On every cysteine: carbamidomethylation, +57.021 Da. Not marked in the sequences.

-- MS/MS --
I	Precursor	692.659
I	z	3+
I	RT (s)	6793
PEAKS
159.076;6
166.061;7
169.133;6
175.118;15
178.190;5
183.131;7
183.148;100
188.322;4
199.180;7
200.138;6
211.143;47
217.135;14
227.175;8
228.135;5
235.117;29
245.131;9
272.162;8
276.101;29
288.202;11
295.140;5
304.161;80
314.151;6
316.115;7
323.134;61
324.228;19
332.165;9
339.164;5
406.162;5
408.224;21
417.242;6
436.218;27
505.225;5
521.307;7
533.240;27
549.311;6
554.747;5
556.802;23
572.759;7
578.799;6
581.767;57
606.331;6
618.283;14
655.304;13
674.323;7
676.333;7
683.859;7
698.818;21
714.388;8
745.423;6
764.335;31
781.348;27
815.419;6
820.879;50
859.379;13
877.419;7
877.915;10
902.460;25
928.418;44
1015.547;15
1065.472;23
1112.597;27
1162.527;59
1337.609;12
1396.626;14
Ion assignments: {"175.118": "y1", "304.161": "y2", "618.283": "y5", "781.348": "y6", "928.418": "y7", "1065.472": "y8", "533.240": "y8^2", "1162.527": "y9", "581.767": "y9^2", "655.304": "y10^2", "1396.626": "y11", "698.818": "y11^2", "764.335": "y12^2", "820.879": "y13^2", "877.419": "y14^2", "323.134": "b4", "436.218": "b5", "572.759": "y9-H2O^2", "295.140": "a4", "408.224": "a5", "183.148": "int(PI-CO)", "199.180": "int(II-CO)", "211.143": "int(PI)", "217.135": "int(IM-CO)", "227.175": "int(II)", "235.117": "int(PH)", "245.131": "int(IM)", "314.151": "int(IMS-H2O)", "316.115": "int(ADE)", "324.228": "int(PII)", "332.165": "int(IMS)", "877.915": "y14^2 13C"}
Top candidate: N[Ammonia-loss]GAPIIMSFPHFYQADER
Confidence: 0.70

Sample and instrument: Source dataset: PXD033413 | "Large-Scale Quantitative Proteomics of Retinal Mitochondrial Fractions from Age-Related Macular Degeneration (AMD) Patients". Sample species: Homo sapiens. Sample conditions: material: retinal pigment epithelium, organelle-enriched fraction; clinical group: no AMD (Minnesota Grading System stage 1). Proteins were subjected to digestion with trypsin. Instrument = Orbitrap Fusion Lumos.